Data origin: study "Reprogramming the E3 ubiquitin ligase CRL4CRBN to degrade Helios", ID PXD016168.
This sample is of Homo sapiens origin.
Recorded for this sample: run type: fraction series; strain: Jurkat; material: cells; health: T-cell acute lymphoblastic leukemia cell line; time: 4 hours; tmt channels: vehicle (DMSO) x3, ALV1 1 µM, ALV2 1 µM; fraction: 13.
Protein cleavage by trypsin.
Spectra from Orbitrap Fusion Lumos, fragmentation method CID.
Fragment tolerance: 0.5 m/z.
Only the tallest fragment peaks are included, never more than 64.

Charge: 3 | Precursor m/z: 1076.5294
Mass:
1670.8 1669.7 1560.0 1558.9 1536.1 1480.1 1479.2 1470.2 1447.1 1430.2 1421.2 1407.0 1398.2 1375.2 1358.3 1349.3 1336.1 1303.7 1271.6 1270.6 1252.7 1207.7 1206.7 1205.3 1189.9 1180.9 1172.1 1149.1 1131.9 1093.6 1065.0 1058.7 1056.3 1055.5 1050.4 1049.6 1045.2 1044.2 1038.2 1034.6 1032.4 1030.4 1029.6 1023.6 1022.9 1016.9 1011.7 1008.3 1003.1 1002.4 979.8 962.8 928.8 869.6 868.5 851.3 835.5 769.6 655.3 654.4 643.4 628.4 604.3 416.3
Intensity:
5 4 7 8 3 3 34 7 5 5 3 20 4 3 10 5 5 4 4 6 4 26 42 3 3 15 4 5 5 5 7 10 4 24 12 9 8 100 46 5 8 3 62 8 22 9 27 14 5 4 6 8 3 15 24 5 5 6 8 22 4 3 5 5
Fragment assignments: 654.4 y5; 1669.7 y14; 835.5 y14^2+; 1011.7 y18^2+; 1180.9 y21^2+ +PQL; 1358.3 y25^2+; 1407.0 y26^2+ +P; 416.3 b1 +[TMT6plex]-W; 769.6 b5; 868.5 b6 +V; 1093.6 b8 +PQ; 1206.7 b9 +L; 1303.7 b10 +P; 1558.9 b13 +PSA; 1336.1 b23^2+; 1479.2 b25^2+ +ER; 1044.2 prec-H3PO4^3+; 655.3 y5 iso1; 869.6 b6 iso1; 1207.7 b9 iso1; 1560.0 b13 iso1; 1670.8 y14 iso1
Call: [TMT6plex]-WPQGAVPQLPPSAPATS[Phospho]EM[Oxidation]TTTPERPR
Probability: 30%
Alternative assignments: [TMT6plex]-WPQGAVPQLPPSAPATSEM[Oxidation]TTT[Phospho]PERPR [25%]; [TMT6plex]-WPQGAVPQLPPSAPATSEM[Oxidation]T[Phospho]TTPERPR [10%]; [TMT6plex]-WPQGAVPQLPPSAPATSEM[Oxidation]TT[Phospho]TPERPR [10%]
The fragments leave the site open.
Neutral mass: 3226.566 Da